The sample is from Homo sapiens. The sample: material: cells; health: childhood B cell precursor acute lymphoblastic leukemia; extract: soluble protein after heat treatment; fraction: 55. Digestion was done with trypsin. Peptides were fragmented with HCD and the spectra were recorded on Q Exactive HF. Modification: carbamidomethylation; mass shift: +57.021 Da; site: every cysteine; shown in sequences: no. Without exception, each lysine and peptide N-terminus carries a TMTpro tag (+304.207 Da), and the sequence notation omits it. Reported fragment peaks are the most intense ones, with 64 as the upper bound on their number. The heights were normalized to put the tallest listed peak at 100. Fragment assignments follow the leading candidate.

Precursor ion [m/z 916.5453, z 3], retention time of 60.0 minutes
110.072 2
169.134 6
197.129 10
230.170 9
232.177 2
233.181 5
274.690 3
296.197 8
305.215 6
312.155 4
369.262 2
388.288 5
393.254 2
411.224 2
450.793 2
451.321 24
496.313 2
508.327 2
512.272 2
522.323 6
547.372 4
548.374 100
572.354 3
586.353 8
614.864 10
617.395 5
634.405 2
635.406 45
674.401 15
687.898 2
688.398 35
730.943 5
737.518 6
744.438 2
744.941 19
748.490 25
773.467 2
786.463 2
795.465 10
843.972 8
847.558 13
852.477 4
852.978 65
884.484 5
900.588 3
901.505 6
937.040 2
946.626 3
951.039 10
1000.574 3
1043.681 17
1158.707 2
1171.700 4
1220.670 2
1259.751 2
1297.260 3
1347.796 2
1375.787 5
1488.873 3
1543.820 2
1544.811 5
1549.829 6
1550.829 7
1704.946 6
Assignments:
y2	548.374
b9^2+	852.978
y3	635.406
b6^2+	688.398
y4	748.490
y1	451.321
b7^2+	744.941
y7	1043.681
y5	847.558
b5^2+	614.864
b11^2+	951.039
int PV	197.129
b8^2+	795.465
int PVV	296.197
b9-H2O^2+	843.972
b4^2+	586.353
whole tag	305.215
b1	737.518
int PV-CO	169.134
b9	1704.946
b3^2+	522.323
b10^2+	901.505
b6	1375.787
y3-H2O	617.395
int DPV	312.155
b4	1171.700
y2^2+	274.690
b12^2+	1000.574
b2	900.588
b7	1488.873
y6	946.626
b8-H2O^2+	786.463
b1^2+	369.262
b2^2+	450.793
a6	1347.796
y8	1158.707
int DPVV	411.224
int PVVLS	496.313
y9	1259.751
Candidates, best first:
1) KYE(me)QGFITDPVVLSPK	90%
Elemental formula: C110[13C]21H210N22[15N]6O34
Theoretical neutral mass: 2746.6091 Da
Intensity explained: 83%
Cleavages seen: 15 of 15
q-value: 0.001
From protein: Inosine-5'-monophosphate dehydrogenase 2 (IMPDH2, P12268)